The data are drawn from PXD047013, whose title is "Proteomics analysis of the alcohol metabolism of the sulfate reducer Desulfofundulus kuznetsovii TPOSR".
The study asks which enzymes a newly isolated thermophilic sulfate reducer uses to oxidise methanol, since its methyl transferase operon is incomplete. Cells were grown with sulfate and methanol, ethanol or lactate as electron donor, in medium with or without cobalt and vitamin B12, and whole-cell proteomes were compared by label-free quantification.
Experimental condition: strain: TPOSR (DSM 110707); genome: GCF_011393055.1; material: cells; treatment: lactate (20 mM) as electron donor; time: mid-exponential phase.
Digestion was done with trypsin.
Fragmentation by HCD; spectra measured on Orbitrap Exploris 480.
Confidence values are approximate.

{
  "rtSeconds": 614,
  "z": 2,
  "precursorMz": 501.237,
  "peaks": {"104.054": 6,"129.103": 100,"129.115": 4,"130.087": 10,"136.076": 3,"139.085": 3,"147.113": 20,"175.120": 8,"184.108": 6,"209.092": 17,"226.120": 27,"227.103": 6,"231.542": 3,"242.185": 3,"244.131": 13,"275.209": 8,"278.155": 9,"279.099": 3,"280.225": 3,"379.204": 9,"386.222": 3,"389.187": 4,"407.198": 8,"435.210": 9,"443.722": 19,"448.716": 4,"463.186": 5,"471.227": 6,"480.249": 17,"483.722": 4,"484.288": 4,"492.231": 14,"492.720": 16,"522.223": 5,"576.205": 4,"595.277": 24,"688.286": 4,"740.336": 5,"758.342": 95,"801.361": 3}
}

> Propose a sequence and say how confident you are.
DKYDTTMK 99%

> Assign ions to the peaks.
104.05 M immonium
129.10 y1-H2O
130.09 y1-NH3
136.08 Y immonium
147.11 y1
226.12 b2-H2O
227.10 b2-NH3
244.13 b2
278.16 y2
279.10 int YD
379.20 y3
389.19 b3-H2O
407.20 b3
435.21 y7-NH3^2
443.72 y7^2
480.25 y4
492.23 precursor-H2O^2
492.72 precursor-NH3^2
522.22 b4
595.28 y5
740.34 y6-H2O
758.34 y6

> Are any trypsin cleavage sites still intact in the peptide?
1: after K2.

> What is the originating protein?
DUF4351 domain-containing protein (GFC01_04615, A0A6N7IPQ8, Desulfofundulus thermobenzoicus), residues 8 to 15 (other genes whose proteins hold it: 1).

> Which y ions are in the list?
y1, y2, y3, y4, y5, y6 and y7.

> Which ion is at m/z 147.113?
The identity of the m/z 147.113 peak is y1: the last residue (K), charge 1+.